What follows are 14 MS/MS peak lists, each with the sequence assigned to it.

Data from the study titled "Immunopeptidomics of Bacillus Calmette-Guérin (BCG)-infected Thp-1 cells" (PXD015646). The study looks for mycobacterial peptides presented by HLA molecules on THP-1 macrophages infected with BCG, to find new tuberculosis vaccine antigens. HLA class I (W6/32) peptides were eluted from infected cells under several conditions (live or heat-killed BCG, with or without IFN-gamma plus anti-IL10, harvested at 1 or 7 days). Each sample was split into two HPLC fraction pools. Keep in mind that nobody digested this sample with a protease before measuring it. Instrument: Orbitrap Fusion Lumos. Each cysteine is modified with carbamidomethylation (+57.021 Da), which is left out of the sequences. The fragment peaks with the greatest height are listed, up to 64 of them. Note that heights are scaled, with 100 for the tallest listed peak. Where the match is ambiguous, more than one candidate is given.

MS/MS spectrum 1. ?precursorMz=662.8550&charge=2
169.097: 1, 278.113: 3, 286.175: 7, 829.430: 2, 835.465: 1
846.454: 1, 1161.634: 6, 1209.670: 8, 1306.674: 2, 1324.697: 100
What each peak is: 829.430 [b7-NH3]; 835.465 [y7]; 846.454 [b7]; 1209.670 [y10]; 1324.697 [precursor]
Peptide call: DAFRSIRPLSY [probable, 90%]
Elemental formula: C60H93N17O17 | Monoisotopic mass: 1323.6935 Da | Precursor error: +1.4 ppm | Explained intensity: 86% | Order not fixed by the main ion series: A2-R4, S5-R7, P8-Y11

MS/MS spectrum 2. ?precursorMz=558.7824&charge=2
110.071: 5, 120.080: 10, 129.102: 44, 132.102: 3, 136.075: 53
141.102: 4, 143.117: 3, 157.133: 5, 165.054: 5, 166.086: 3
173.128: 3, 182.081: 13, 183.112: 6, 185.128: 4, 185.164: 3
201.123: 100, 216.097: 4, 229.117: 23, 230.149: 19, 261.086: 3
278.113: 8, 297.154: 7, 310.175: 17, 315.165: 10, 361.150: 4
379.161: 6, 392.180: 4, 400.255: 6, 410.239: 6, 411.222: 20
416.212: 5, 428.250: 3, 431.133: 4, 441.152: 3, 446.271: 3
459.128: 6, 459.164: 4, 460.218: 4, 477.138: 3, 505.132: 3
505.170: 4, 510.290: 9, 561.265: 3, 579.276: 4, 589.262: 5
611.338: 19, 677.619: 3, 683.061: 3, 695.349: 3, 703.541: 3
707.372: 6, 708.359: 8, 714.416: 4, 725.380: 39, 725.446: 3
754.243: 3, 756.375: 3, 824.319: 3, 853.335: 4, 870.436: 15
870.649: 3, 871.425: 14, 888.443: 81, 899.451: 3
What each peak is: 136.075 [imm. Y]; 182.081 [y1]; 201.123 [a2]; 216.097 [int(NT)]; 229.117 [b2]; 230.149 [int(TK)]; 278.113 [int(YN)]; 297.154 [int(NTV-H2O)]; 310.175 [y2]; 315.165 [int(NTV)]; 361.150 [int(YNT-H2O)]; 379.161 [int(YNT)]; 392.180 [b3]; 411.222 [y3]; 416.212 [int(NTVT)]; 510.290 [y4]; 589.262 [b5-H2O]; 611.338 [y5]; 707.372 [y6-H2O]; 708.359 [y6-NH3]; 725.380 [y6]; 870.436 [y7-H2O]; 888.443 [y7]
Peptide call: DLYNTVTKY [secure, 99%]
Elemental formula: C51H77N11O17 | Monoisotopic mass: 1115.5499 Da | Precursor error: +0.3 ppm | Explained intensity: 69% | Order not fixed by the main ion series: D1-L2

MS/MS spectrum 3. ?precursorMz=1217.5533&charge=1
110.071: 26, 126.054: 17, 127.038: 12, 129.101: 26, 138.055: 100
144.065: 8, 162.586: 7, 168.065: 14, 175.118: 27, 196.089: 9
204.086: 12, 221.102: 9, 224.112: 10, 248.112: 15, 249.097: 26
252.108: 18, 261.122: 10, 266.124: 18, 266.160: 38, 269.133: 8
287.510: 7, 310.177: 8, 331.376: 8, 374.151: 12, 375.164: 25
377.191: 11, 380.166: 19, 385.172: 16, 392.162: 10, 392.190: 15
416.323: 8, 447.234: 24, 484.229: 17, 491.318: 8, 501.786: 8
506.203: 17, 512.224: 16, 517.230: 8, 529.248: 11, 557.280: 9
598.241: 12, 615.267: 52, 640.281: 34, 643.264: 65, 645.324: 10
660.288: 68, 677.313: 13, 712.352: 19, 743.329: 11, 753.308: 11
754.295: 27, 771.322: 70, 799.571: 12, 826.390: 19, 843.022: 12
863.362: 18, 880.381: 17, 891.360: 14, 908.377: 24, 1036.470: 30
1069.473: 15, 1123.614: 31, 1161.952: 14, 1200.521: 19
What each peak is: 110.071 [imm. H]; 310.177 [y2]; 375.164 [int(PYN)]; 380.166 [int(NHQ)]; 392.162 [b3]; 447.234 [y3]; 506.203 [b4]; 512.224 [int(PYNH)]; 557.280 [y4-H2O]; 615.267 [a5]; 640.281 [int(PYNHQ)]; 643.264 [b5]; 712.352 [y5]; 743.329 [a6]; 753.308 [b6-H2O]; 754.295 [b6-NH3]; 771.322 [b6]; 826.390 [y6]; 880.381 [a7]; 891.360 [b7-NH3]; 908.377 [b7]; 1036.470 [b8]; 1069.473 [y8-NH3]; 1200.521 [precursor-NH3]
Peptide call: MPYNHQHKY [secure, 99%]
Elemental formula: C55H76N16O14S | Monoisotopic mass: 1216.5448 Da | Precursor error: +1.0 ppm | Explained intensity: 45% | Order not fixed by the main ion series: M1-Y3

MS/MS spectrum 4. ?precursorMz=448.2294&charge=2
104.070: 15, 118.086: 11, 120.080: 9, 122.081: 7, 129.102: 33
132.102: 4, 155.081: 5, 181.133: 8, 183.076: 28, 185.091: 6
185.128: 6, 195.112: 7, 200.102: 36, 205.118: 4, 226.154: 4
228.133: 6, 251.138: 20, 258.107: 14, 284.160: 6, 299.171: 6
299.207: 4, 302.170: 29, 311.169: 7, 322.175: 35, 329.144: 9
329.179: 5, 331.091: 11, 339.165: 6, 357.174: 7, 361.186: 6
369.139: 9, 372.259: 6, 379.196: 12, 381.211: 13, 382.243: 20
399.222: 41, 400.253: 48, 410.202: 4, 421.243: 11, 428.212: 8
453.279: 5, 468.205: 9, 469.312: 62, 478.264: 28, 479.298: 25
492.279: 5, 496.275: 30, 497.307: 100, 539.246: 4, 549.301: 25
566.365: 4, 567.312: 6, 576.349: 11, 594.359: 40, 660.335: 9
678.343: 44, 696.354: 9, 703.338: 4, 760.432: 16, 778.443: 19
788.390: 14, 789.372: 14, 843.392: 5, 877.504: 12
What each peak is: 118.086 [y1]; 183.076 [b2-NH3]; 200.102 [b2]; 205.118 [y2]; 284.160 [y3-H2O]; 302.170 [y3]; 329.144 [b3]; 381.211 [y4-H2O]; 399.222 [y4]; 549.301 [y6-H2O]; 567.312 [y6]; 678.343 [y7-H2O]; 696.354 [y7]
Peptide call: QAEPAPPSV [probable, 95%]
Elemental formula: C39H62N10O14 | Monoisotopic mass: 894.4447 Da | Precursor error: -0.5 ppm | Explained intensity: 25% | Order not fixed by the main ion series: Q1-A2, P4-A5

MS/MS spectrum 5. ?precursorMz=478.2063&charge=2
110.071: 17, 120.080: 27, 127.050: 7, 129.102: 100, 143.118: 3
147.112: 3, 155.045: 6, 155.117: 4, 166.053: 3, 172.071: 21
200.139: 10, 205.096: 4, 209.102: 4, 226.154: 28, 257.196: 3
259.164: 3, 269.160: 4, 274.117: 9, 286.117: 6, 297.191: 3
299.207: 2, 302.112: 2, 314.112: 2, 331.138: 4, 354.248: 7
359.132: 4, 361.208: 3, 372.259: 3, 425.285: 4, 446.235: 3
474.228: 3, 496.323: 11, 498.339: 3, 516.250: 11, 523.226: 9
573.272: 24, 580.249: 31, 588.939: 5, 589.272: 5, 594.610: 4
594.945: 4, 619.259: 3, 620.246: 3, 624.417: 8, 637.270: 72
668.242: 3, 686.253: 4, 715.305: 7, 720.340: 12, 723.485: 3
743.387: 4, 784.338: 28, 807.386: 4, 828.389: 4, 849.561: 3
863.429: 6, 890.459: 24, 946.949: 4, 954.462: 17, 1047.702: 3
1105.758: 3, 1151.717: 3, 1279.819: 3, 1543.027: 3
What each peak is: 120.080 [imm. F]; 155.045 [b2-NH3]; 166.053 [y1]; 172.071 [b2]; 302.112 [b3-NH3]; 359.132 [b4-NH3]; 516.250 [y5-CH4SO]; 523.226 [y4]; 573.272 [y6-CH4SO]; 580.249 [y5]; 619.259 [y6-H2O]; 620.246 [y6-NH3]; 637.270 [y6]; 720.340 [y7-CH4SO]; 784.338 [y7]
Peptide call: GNFGGSRNM[Oxidation] [secure, 99%]
Elemental formula: C37H58N14O14S | Monoisotopic mass: 954.3978 Da | Precursor error: +0.3 ppm | Explained intensity: 40% | Order not fixed by the main ion series: G1-N2, S6-N8

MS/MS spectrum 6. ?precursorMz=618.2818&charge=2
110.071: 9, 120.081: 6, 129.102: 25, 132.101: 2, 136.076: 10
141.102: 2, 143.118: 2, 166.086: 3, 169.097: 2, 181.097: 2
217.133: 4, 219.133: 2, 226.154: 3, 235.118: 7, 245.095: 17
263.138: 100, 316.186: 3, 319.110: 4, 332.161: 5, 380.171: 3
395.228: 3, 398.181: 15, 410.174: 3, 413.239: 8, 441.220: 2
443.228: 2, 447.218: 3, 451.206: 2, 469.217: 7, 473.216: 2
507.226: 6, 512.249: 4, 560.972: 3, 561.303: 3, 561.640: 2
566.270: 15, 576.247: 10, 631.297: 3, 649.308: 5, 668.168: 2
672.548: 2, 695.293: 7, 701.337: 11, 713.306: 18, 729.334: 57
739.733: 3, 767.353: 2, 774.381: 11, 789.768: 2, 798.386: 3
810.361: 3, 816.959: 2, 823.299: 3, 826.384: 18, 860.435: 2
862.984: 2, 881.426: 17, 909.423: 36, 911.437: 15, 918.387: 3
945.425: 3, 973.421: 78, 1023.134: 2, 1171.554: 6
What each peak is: 110.071 [imm. H]; 120.081 [imm. F]; 136.076 [imm. Y]; 141.102 [int(PA-CO)]; 166.086 [y1]; 169.097 [int(PA)]; 235.118 [int(PH)]; 245.095 [int(PM[Oxidation])]; 263.138 [y2]; 332.161 [int(PAY)]; 380.171 [b3-H2O]; 398.181 [b3]; 410.174 [y3]; 443.228 [y4-CH4SO]; 469.217 [int(HPAY)]; 507.226 [y4]; 566.270 [b5]; 576.247 [int(PAYPM[Oxidation])]; 701.337 [a6]; 729.334 [b6]; 774.381 [y7-CH4SO]; 798.386 [a7]; 826.384 [b7]; 909.423 [b8-CH4SO]; 911.437 [y8-CH4SO]; 945.425 [a8]; 973.421 [b8]
Peptide call: YPHPAYPM[Oxidation]PF [probable, 95%]
Elemental formula: C61H78N12O14S | Monoisotopic mass: 1234.5481 Da | Precursor error: +0.8 ppm | Explained intensity: 74% | Order not fixed by the main ion series: Y1-H3, P4-A5

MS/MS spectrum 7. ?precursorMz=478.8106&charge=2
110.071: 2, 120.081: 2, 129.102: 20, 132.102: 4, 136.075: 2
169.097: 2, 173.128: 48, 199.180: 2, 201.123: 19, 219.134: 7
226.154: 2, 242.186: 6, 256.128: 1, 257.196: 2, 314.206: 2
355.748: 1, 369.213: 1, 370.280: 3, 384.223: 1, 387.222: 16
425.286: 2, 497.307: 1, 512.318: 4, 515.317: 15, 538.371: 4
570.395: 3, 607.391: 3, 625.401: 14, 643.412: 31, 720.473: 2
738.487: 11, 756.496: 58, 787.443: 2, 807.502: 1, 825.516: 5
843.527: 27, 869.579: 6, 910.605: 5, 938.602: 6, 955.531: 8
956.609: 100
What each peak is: 132.102 [y1]; 169.097 [int(PA)]; 173.128 [a2]; 201.123 [b2]; 219.134 [y2]; 226.154 [int(KP)]; 242.186 [int(LK)]; 256.128 [int(PAS)]; 257.196 [int(KK)]; 314.206 [b3]; 369.213 [y4-H2O]; 370.280 [int(LKK)]; 384.223 [int(KPAS)]; 387.222 [y4]; 425.286 [int(KKPA)]; 497.307 [y5-H2O]; 515.317 [y5]; 570.395 [b5]; 625.401 [y6-H2O]; 643.412 [y6]; 720.473 [b7-H2O]; 738.487 [b7]; 756.496 [y7]; 807.502 [b8-H2O]; 825.516 [b8]; 869.579 [y8]; 956.609 [precursor]
Peptide call: SLLKKPASI [secure, 99%]
Elemental formula: C44H81N11O12 | Monoisotopic mass: 955.6066 Da | Precursor error: +0.0 ppm | Explained intensity: 80% | Order not fixed by the main ion series: P6-A7

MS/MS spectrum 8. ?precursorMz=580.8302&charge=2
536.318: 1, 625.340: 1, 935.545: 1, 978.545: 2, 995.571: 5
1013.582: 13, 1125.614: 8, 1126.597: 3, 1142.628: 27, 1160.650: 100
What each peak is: 536.318 [y4]; 625.340 [b5]; 935.545 [y7]; 978.545 [b8-NH3]; 995.571 [b8]; 1160.650 [precursor]
Peptide call: QPKRDLTRF [probable, 90%]
Elemental formula: C51H85N17O14 | Monoisotopic mass: 1159.6462 Da | Precursor error: -0.3 ppm | Explained intensity: 69% | Order not fixed by the main ion series: Q1-P2, K3-D5, L6-R8

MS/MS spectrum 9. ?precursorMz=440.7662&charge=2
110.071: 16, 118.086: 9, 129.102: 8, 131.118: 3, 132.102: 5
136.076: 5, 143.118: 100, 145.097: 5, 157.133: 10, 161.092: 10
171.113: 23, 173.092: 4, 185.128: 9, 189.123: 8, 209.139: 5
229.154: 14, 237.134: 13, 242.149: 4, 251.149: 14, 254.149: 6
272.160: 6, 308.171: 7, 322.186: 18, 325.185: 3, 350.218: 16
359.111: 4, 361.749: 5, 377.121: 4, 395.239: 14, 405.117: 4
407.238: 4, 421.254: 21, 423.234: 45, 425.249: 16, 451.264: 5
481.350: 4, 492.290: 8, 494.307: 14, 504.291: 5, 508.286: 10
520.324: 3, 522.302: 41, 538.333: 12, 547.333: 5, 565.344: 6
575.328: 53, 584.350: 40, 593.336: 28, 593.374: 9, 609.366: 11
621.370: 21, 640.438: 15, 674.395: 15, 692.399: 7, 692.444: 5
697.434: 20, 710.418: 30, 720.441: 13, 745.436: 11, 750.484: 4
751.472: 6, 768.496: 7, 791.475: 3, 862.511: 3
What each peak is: 110.071 [imm. H]; 118.086 [y1]; 143.118 [a2]; 145.097 [int(TA-CO)]; 157.133 [int(AL-CO)]; 171.113 [b2]; 173.092 [int(TA)]; 185.128 [int(AL)]; 189.123 [y2]; 209.139 [int(HV-CO)]; 237.134 [int(HV)]; 251.149 [int(LH)]; 254.149 [b3-H2O]; 272.160 [b3]; 308.171 [int(HVA)]; 322.186 [int(ALH)]; 325.185 [b4-H2O]; 350.218 [int(LHV)]; 407.238 [y4-H2O]; 421.254 [int(ALHV)]; 423.234 [int(TALH)]; 425.249 [y4]; 538.333 [y5]; 565.344 [a6]; 575.328 [b6-H2O]; 593.336 [b6]; 609.366 [y6]; 674.395 [b7-H2O]; 710.418 [y7]; 745.436 [b8-H2O]
Peptide call: GLTALHVAV [secure, 99%]
Elemental formula: C40H69N11O11 | Monoisotopic mass: 879.5178 Da | Precursor error: +0.1 ppm | Explained intensity: 62% | Order not fixed by the main ion series: G1-L2

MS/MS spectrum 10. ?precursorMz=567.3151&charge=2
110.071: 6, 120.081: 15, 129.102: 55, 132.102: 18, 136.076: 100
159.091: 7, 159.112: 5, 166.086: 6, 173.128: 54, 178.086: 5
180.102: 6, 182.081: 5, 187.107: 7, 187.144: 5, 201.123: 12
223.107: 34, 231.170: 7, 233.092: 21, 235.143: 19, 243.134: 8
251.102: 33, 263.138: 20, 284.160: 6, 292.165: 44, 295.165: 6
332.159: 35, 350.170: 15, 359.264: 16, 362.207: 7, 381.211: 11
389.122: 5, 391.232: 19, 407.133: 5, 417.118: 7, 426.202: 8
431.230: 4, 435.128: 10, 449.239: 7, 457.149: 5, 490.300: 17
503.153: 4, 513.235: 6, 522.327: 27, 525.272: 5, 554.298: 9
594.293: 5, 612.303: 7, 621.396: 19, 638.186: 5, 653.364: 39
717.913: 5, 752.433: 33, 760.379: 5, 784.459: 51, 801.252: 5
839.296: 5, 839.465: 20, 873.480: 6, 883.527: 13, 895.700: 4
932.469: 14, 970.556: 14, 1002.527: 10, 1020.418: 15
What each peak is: 132.102 [y1]; 136.076 [imm. Y]; 159.112 [int(SV-CO)]; 187.107 [int(SV)]; 223.107 [a2]; 231.170 [y2]; 233.092 [b2-H2O]; 235.143 [int(VY-CO)]; 251.102 [b2]; 263.138 [int(VY)]; 292.165 [int(YK)]; 332.159 [b3-H2O]; 350.170 [b3]; 359.264 [y3]; 362.207 [int(VYV)]; 391.232 [int(VYK)]; 426.202 [int(YVY)]; 449.239 [int(SVYV)]; 490.300 [int(VYKV)]; 513.235 [b4]; 522.327 [y4]; 525.272 [int(VYVY)]; 554.298 [int(YVYK)]; 594.293 [b5-H2O]; 612.303 [b5]; 621.396 [y5]; 784.459 [y6]; 883.527 [y7]; 970.556 [y8]; 1002.527 [b8]
Peptide call: YSVYVYKVL [secure, 99%]
Elemental formula: C57H84N10O14 | Monoisotopic mass: 1132.6168 Da | Precursor error: -1.1 ppm | Explained intensity: 60% | Order not fixed by the main ion series: none

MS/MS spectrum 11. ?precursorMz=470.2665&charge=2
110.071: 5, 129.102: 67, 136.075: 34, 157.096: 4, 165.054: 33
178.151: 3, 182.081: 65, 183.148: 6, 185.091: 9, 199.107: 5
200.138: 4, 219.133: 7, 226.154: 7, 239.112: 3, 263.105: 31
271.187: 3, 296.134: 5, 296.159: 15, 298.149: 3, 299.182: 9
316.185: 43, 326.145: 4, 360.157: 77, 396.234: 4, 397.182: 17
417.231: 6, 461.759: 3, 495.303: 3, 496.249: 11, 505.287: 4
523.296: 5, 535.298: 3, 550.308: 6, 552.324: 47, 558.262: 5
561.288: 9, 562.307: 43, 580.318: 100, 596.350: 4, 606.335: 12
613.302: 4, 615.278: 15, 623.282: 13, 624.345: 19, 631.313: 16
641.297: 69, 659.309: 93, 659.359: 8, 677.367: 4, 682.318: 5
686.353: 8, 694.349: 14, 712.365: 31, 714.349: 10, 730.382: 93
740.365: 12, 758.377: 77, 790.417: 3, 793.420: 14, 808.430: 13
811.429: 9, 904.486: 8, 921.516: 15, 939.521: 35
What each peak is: 110.071 [imm. H]; 219.133 [y2]; 316.185 [y3]; 417.231 [y4]; 495.303 [a5]; 505.287 [b5-H2O]; 523.296 [b5]; 596.350 [a6]; 606.335 [b6-H2O]; 624.345 [b6]; 694.349 [y7-H2O]; 712.365 [y7]; 790.417 [b8-H2O]; 793.420 [y8-H2O]; 808.430 [b8]; 811.429 [y8]; 939.521 [precursor]
Peptide call: KVASHTPSL [probable, 90%]
Elemental formula: C41H70N12O13 | Monoisotopic mass: 938.5185 Da | Precursor error: -0.1 ppm | Explained intensity: 17% | Order not fixed by the main ion series: A3-H5

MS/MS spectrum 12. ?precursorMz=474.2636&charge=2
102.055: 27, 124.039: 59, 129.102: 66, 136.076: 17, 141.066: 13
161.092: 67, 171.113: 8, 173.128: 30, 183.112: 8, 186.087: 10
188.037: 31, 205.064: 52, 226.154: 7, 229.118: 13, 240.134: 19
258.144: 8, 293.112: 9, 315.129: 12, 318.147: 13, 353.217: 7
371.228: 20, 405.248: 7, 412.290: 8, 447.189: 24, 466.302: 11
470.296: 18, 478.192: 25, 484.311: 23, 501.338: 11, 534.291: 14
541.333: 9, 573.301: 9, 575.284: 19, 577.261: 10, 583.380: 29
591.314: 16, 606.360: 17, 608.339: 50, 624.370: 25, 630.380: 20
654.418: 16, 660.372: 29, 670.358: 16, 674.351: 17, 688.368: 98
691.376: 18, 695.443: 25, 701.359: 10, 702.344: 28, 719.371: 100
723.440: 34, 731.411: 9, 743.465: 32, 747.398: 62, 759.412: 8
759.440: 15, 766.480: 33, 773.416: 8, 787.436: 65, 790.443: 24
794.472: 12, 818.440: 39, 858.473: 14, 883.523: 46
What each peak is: 102.055 [imm. E]; 141.066 [b2-CH4SO]; 161.092 [y2]; 205.064 [b2]; 318.147 [b3]; 353.217 [int(IEK-H2O)]; 371.228 [int(IEK)]; 412.290 [int(KLVA)]; 447.189 [b4]; 470.296 [int(EKLV)]; 484.311 [y5-NH3]; 501.338 [y5]; 575.284 [b5]; 624.370 [b6-CH4SO]; 630.380 [y6]; 660.372 [a6]; 670.358 [b6-H2O]; 688.368 [b6]; 723.440 [b7-CH4SO]; 743.465 [y7]; 759.440 [a7]; 787.436 [b7]; 794.472 [b8-CH4SO]; 858.473 [b8]
Peptide call: GM[Oxidation]IEKLVAA [secure, 99%]
Elemental formula: C41H74N10O13S | Monoisotopic mass: 946.5158 Da | Precursor error: -3.3 ppm | Explained intensity: 41% | Order not fixed by the main ion series: G1-M2

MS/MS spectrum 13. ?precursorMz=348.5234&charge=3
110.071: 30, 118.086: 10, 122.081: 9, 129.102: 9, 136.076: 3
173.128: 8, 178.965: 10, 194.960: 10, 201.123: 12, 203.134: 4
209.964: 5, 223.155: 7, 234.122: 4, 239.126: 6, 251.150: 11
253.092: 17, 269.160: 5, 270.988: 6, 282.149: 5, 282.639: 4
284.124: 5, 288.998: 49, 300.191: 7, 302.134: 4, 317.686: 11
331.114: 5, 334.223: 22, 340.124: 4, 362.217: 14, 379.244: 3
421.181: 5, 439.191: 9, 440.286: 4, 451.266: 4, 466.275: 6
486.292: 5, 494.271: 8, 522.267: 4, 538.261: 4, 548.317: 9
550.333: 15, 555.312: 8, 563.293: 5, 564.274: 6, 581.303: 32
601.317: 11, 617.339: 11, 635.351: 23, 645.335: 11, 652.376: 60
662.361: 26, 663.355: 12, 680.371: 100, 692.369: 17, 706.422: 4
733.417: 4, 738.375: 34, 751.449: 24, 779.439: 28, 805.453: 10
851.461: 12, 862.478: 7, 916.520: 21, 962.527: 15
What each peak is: 110.071 [imm. H]; 118.086 [y1]; 201.123 [y2-CH4SO]; 239.126 [b4-NH3^2+]; 282.149 [b5-H2O^2+]; 282.639 [b5-NH3^2+]; 284.124 [int(DSV-H2O)]; 300.191 [y3-CH4SO]; 302.134 [int(DSV)]; 340.124 [int(HDS)]; 362.217 [b3-NH3]; 379.244 [b3]; 439.191 [int(HDSV)]; 466.275 [a4]; 486.292 [y5-CH4SO]; 494.271 [b4]; 563.293 [b5-H2O]; 564.274 [b5-NH3]; 581.303 [b5]; 601.317 [y6-CH4SO]; 652.376 [a6]; 662.361 [b6-H2O]; 680.371 [b6]; 738.375 [y7-CH4SO]; 751.449 [a7]; 779.439 [b7]; 851.461 [y8-CH4SO]; 862.478 [b8-CH4SO]
Peptide call: KLHDSVVM[Oxidation]V [secure, 99%]
Elemental formula: C45H78N12O14S | Monoisotopic mass: 1042.5481 Da | Precursor error: +0.2 ppm | Explained intensity: 56% | Order not fixed by the main ion series: K1-H3

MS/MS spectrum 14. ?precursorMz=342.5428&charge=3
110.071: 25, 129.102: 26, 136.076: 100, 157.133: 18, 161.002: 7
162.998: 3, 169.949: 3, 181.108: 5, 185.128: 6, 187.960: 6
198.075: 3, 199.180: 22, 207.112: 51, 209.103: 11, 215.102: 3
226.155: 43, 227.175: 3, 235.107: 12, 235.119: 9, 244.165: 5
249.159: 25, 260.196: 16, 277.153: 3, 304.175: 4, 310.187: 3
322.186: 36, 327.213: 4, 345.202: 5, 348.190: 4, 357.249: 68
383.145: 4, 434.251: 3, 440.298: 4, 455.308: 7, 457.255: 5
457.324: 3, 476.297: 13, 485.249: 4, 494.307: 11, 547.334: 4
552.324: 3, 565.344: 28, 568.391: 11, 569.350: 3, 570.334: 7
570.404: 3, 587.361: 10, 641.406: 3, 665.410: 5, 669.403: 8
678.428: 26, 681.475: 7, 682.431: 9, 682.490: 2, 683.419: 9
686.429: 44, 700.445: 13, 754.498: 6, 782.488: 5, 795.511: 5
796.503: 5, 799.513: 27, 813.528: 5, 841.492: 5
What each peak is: 110.071 [imm. H]; 136.076 [imm. Y]; 157.133 [a2]; 185.128 [b2]; 260.196 [y2]; 322.186 [int(IAH)]; 348.190 [b3]; 357.249 [y3]; 434.251 [int(AHPK)]; 476.297 [y4-H2O]; 485.249 [int(YIAH)]; 494.307 [y4]; 565.344 [y5]; 678.428 [y6]; 841.492 [y7]
Peptide call: LAYIAHPKL [secure, 99%]
Elemental formula: C50H80N12O11 | Monoisotopic mass: 1024.6070 Da | Precursor error: -0.4 ppm | Explained intensity: 43% | Order not fixed by the main ion series: L1-A2, K8-L9